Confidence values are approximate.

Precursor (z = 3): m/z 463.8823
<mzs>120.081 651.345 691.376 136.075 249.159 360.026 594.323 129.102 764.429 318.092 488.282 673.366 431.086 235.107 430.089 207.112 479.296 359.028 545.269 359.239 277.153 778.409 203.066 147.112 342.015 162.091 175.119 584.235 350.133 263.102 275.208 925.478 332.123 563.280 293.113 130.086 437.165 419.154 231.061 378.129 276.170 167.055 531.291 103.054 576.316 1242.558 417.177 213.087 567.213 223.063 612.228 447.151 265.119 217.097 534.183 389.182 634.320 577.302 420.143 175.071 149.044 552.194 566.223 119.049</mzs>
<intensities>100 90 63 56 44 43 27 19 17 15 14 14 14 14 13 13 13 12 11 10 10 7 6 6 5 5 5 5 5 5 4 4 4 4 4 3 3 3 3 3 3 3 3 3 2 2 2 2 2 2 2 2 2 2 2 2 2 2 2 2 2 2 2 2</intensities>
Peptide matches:
1. FSDDFSPN[+0.9840]GFKK (0.99)
Modified residues: deamidation on N8
Elemental formula: C64H88N14O21
Precursor error: +0.2 ppm
Intensity explained: 44%
Taxon: Flavobacterium johnsoniae
Measured neutral mass: 1388.625 Da
Residues whose order the peaks leave open: G9-F10
Identified fragments: 120.081 [F immonium], 129.102 [y1-H2O], 130.086 [y1-NH3], 147.112 [y1], 207.112 [a2], 217.097 [b2-H2O], 235.107 [b2], 275.208 [y2], 318.092 [internal-SDD], 332.123 [b3-H2O], 350.133 [b3], 378.129 [internal-DDF], 417.177 [internal-PN[+0.9840]GF], 447.151 [b4-H2O], 479.296 [y4], 545.269 [internal-PN[+0.9840]GFK], 577.302 [y5-NH3], 584.235 [a5], 594.323 [y5], 612.228 [b5], 691.376 [y6], 778.409 [y7], 925.478 [y8], 1242.558 [y11]

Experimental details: Sample from Flavobacterium johnsoniae. Recorded for this sample: strain: CJ1827 (streptomycin-resistant derivative of ATCC 17061); material: cell lysate; medium: Casitone Yeast Extract (CYE); extract: anti-GFP co-immunoprecipitation after DSSO cross-linking. Protease: trypsin. Data were collected on Q Exactive Plus. Multiply charged fragments may be listed at their singly charged m/z, since the data were charge-deconvoluted.